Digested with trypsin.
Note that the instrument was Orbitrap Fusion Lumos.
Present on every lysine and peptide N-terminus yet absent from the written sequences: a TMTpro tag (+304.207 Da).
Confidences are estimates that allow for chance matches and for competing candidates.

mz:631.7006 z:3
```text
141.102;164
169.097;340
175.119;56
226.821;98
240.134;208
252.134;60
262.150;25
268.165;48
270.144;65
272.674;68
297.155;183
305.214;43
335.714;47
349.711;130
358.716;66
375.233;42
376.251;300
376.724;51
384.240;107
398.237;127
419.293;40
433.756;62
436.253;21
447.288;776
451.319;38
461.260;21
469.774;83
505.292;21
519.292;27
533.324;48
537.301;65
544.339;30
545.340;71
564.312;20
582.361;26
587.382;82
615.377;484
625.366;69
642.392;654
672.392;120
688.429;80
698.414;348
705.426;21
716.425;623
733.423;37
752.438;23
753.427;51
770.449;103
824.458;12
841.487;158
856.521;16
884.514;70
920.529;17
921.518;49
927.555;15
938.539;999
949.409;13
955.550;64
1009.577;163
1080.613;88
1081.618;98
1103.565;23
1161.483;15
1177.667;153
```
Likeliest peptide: AAPATPAAPAQPGLLSR - 99%
PTMs: only the fixed ones
Formula: C78[13C]7H142N22[15N]2O24
Monoisotopic mass: 1892.0804 Da
Precursor error: -0.2 ppm
Intensity explained: 86%
Bonds covered: 15 of 16
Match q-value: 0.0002
Observed mass: 1892.080 Da
Residues the ladder does not order: G13-L14
Peak assignments:
141.102 → int. AP-CO
169.097 → int. AP
175.119 → y1
240.134 → int. APA
252.134 → int. PAT-H2O
262.150 → y2
268.165 → int. PGL
270.144 → int. PAT
297.155 → int. PAQ
305.214 → intact tag
375.233 → y3
376.251 → b1
376.724 → y7-H2O++
419.293 → a2
447.288 → b2
461.260 → y9-NH3++
469.774 → y9++
505.292 → y10++
544.339 → b3
545.340 → y5
564.312 → int. PAQPGL
587.382 → a4
615.377 → b4
625.366 → y6-NH3
642.392 → y6
688.429 → a5
698.414 → b5-H2O
716.425 → b5
752.438 → y7-H2O
753.427 → y7-NH3
770.449 → y7
824.458 → y8-NH3
841.487 → y8
856.521 → a7
884.514 → b7
920.529 → y9-H2O
921.518 → y9-NH3
927.555 → a8
938.539 → y9
955.550 → b8
1009.577 → y10
1080.613 → y11
1081.618 → y11 isotope
1177.667 → y12